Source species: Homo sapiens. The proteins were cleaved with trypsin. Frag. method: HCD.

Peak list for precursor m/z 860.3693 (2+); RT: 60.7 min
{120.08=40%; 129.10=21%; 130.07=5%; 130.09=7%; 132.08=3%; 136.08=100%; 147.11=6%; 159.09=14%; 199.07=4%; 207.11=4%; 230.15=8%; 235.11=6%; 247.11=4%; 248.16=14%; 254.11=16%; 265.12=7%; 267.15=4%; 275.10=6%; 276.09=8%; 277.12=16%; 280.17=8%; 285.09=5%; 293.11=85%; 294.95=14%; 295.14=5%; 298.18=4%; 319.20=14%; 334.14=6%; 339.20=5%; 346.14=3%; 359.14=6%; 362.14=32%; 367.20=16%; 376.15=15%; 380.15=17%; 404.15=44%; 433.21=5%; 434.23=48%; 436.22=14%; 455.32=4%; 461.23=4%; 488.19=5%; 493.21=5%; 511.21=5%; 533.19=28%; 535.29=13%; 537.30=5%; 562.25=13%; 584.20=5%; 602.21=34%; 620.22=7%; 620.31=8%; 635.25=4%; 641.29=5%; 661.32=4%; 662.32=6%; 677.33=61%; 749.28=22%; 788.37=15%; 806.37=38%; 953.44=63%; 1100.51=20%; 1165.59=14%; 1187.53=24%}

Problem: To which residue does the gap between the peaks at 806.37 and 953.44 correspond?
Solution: The gap equals 147.07 and corresponds to phenylalanine (F), which has a residue mass of 147.07.

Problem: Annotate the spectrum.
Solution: 147.11: y1 | 248.16: y2 | 319.20: y3 | 434.23: y4 | 620.31: y5 | 677.33: y6 | 806.37: y7 | 953.44: y8 | 1100.51: y9 | 1187.53: y10 | 404.15: b3 | 533.19: b4 | 620.22: b5 | 129.10: y1-H2O | 130.09: y1-NH3 | 230.15: y2-H2O | 788.37: y7-H2O | 602.21: b5-H2O | 749.28: b6-H2O | 376.15: a3 | 207.11: SF-CO internal | 235.11: SF internal | 265.12: EY-CO internal | 267.15: FF-CO internal | 275.10: EY-H2O internal | 277.12: FE internal | 293.11: EY internal | 295.14: FF internal | 334.14: FEG internal | 359.14: GWD internal | 362.14: YES-H2O internal | 380.15: YES internal | 120.08: immonium F | 136.08: immonium Y | 159.09: immonium W

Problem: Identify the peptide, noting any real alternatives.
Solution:
* (-17.03)-QEYESFFEGWDATK (high, 90%)

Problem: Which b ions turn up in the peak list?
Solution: b3, b4 and b5.

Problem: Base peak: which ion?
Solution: m/z 136.08 is due to immonium Y, that is, the immonium ion of tyrosine.

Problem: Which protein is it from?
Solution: Receptor-type tyrosine-protein phosphatase U (PTPRU, Q92729), residues 896 to 909.

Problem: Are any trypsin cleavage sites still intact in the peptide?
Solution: Zero missed sites.